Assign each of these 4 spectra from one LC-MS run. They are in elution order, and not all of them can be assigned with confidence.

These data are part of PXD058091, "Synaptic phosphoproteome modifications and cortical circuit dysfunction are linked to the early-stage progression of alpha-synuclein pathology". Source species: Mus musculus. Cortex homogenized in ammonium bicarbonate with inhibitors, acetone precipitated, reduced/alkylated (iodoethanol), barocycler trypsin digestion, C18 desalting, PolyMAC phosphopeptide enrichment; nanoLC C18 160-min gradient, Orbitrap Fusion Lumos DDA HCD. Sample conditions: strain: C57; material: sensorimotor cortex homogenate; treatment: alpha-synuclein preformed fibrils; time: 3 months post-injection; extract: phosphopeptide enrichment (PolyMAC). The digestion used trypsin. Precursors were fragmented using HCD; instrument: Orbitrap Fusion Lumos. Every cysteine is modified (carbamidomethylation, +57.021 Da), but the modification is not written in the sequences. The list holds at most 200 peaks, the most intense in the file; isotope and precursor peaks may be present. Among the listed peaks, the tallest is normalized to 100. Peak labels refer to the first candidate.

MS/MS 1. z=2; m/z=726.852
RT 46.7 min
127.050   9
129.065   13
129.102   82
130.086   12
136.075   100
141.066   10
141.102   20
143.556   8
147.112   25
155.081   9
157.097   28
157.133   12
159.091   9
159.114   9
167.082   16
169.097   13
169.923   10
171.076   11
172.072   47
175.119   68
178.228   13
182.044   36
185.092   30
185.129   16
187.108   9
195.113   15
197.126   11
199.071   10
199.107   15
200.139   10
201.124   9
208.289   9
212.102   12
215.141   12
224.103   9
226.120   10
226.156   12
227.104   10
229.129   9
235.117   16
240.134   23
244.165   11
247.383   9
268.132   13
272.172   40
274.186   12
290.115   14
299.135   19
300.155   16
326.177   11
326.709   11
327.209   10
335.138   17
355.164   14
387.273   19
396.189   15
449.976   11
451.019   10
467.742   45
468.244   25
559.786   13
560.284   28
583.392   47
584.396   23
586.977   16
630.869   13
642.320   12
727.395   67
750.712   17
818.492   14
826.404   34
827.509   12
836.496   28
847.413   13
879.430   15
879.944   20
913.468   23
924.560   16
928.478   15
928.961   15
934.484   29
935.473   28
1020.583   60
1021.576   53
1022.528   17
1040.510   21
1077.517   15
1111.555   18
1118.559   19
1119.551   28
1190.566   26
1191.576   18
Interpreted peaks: 175.119: y1, 274.186: y2, 387.273: y3, 583.392: y5, 934.484: y8, 467.742: y8(2+), 1118.559: y10, 559.786: y10(2+), 172.072: b2, 335.138: b3, 326.709: y6-H3PO4(2+), 836.496: y8-H3PO4, 1020.583: y10-H3PO4, 136.075: imm. Y, 468.244: y8(2+) isotope, 584.396: y5 isotope
First choice: GNYPSPSS(ph)PVIVR (fairly confident); or GNYPSPS(ph)SPVIVR (doubtful)
The fragments leave the site open.
Backbone bonds with an ion: 7 of 12
From protein: Unconventional myosin-IXa (Myo9a, Q8C170)
Taxon: Mus musculus
Measured neutral mass: 1451.689 Da

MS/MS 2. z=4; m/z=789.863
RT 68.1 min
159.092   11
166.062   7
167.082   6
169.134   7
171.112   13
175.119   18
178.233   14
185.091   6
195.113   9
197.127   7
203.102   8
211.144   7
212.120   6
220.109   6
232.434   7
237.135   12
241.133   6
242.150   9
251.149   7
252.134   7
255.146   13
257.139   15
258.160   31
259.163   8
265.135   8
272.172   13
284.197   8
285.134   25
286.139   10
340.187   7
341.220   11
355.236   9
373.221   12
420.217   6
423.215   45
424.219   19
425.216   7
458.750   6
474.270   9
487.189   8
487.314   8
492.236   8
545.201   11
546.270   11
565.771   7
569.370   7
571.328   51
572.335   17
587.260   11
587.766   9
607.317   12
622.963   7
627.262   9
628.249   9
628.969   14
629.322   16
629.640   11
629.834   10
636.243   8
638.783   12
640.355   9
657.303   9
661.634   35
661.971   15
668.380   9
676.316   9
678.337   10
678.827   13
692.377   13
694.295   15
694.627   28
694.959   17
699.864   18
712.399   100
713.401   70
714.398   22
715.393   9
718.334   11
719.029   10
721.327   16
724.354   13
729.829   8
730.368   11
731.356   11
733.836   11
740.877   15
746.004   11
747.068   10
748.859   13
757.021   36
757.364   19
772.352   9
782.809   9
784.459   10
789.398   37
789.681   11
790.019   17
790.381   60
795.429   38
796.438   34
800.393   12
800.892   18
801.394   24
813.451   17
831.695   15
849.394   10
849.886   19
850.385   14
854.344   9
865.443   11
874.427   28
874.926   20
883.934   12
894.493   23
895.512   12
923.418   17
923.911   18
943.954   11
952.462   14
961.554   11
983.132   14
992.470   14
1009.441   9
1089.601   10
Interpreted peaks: 474.270: y4, 571.328: y5, 782.809: y13(2+), 171.112: b2, 284.197: b3, 355.236: b4, 961.554: b10, 1089.601: b11, 640.355: y6-H3PO4, 676.316: y12-H3PO4(2+), 733.836: y13-H3PO4(2+), 731.356: b14-H2O(2+), 572.335: y5 isotope
First choice: LGLAVIHGEAQCTELDMDDGRHS(ph)PPMVK (fairly confident)
Backbone bonds with an ion: 8 of 27
From protein: Phosphoribosyl pyrophosphate synthase-associated protein 1 (Prpsap1, Q9D0M1)
Taxon: Mus musculus
Measured neutral mass: 3155.423 Da

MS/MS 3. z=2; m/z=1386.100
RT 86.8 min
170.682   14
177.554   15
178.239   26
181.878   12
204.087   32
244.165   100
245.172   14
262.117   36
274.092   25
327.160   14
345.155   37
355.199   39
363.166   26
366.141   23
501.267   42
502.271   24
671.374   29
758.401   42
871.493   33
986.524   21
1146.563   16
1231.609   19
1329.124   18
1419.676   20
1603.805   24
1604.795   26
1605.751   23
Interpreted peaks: 244.165: y2, 501.267: y5, 671.374: y7, 758.401: y8, 871.493: y9, 986.524: y10, 1231.609: y13, 1419.676: y15, 1603.805: y17, 262.117: b2, 363.166: b3, 355.199: y3-H2O, 345.155: b3-H2O, 502.271: y5 isotope, 1604.795: y17 isotope
First choice: NFTFNDDFS(ph)PSSTSSADLSGLGAEPK (leaning); or NFTFNDDFSPS(ph)STSSADLSGLGAEPK (doubtful)
The fragments leave the site open.
From protein: Neurabin-1 (Ppp1r9a, H3BJD6)
Taxon: Mus musculus
Measured neutral mass: 2770.185 Da

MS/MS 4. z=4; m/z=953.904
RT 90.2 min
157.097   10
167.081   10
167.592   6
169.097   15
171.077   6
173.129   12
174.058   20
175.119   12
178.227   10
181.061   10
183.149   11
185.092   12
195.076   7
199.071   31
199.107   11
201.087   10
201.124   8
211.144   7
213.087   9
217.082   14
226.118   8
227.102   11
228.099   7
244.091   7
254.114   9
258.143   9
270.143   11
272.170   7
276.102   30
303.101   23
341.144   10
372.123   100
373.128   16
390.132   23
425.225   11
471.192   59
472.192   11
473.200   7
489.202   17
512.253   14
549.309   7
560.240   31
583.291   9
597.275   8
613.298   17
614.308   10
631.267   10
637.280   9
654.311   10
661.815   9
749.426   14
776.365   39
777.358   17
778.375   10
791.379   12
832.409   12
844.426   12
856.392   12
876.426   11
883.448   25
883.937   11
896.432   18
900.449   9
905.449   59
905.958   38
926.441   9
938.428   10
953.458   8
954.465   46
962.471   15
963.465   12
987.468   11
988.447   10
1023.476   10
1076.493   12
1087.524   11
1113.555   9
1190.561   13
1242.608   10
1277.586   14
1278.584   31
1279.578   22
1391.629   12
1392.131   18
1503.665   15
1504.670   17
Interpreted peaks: 425.225: y3, 512.253: y4, 613.298: y5, 776.365: y6, 962.471: y8, 1076.493: y9, 1190.561: y10, 1277.586: y11, 1503.665: y13, 174.058: b1, 303.101: b2, 390.132: b3, 489.202: b4, 560.240: b5, 631.267: b6, 1391.629: y24-NH3(2+), 372.123: b3-H2O, 471.192: b4-H2O, 258.143: internal-SVA, 654.311: internal-PALENE, 373.128: b3-H2O isotope, 472.192: b4-H2O isotope, 473.200: b4-H2O 2nd isotope, 1392.131: y24-NH3(2+) isotope, 1504.670: y13 isotope
First choice: (ac)-MESVAAESS(ph)PALENEHFQETPESNNSVYTSFMK (tentative); or (ac)-MESVAAESSPALENEHFQET(ph)PESNNSVYTSFMK (doubtful); or (ac)-MESVAAES(ph)SPALENEHFQETPESNNSVYTSFMK (doubtful)
The fragments leave the site open.
From protein: 5'-AMP-activated protein kinase subunit gamma-1 (Prkag1, O54950)
Taxon: Mus musculus
Measured neutral mass: 3811.587 Da